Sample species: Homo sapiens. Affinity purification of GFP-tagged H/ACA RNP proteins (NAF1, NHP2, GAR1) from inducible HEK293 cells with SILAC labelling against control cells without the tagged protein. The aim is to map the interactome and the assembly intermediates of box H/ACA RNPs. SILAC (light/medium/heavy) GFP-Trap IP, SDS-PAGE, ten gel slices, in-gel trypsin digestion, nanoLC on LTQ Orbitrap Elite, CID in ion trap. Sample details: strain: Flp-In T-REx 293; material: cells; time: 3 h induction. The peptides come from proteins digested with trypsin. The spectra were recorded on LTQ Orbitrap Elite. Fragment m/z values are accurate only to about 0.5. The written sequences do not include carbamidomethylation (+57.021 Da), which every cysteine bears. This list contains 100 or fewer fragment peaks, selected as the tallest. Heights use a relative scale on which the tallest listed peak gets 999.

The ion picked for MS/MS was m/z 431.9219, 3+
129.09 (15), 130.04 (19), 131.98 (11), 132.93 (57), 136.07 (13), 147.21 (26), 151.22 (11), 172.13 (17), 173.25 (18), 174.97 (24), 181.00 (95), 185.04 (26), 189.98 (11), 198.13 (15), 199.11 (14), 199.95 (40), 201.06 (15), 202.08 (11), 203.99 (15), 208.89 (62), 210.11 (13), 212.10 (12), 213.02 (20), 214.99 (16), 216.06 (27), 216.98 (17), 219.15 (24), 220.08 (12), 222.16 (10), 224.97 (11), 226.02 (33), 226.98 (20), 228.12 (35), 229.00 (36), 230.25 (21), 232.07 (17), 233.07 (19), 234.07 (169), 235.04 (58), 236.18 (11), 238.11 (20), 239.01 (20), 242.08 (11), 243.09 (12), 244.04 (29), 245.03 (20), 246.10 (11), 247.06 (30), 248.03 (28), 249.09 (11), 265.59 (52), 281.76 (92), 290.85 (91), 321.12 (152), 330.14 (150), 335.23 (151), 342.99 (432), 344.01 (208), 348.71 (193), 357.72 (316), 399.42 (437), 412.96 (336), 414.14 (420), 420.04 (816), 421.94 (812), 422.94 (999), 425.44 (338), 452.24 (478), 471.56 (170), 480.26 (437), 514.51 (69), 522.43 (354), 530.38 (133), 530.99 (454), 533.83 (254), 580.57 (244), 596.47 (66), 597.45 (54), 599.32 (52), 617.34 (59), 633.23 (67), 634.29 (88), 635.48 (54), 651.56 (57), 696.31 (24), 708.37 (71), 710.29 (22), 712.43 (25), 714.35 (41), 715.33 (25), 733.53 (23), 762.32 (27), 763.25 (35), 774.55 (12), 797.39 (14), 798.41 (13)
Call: TK(+4.03)TPGPGAQSALR(+6.02)
Confidence in the match: firm
Elemental formula: C48[13C]6H90[2H]4N18O18
Calculated mass: 1292.7446 Da
Bond coverage: 6 of 12
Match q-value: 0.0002
Protein match: Small ribosomal subunit protein uS11 (RPS14, P62263)
Residues: 105-117
Neutral mass: 1292.744 Da
Residues the ladder does not order: T1-K2, P4-P6, G7-A8, S10-L12
Fragment ions:
mz,ion
421.94,b9++
452.24,y4+
530.99,y11++
480.26,y10++
414.14,b4-H2O+
357.72,b8++
580.57,y5+
348.71,b8-H2O++
234.07,b2+
335.23,b3+
181.00,y1+
290.85,y5++
634.29,y6-NH3+
708.37,y7+
714.35,b8+
715.33,b8+ 13C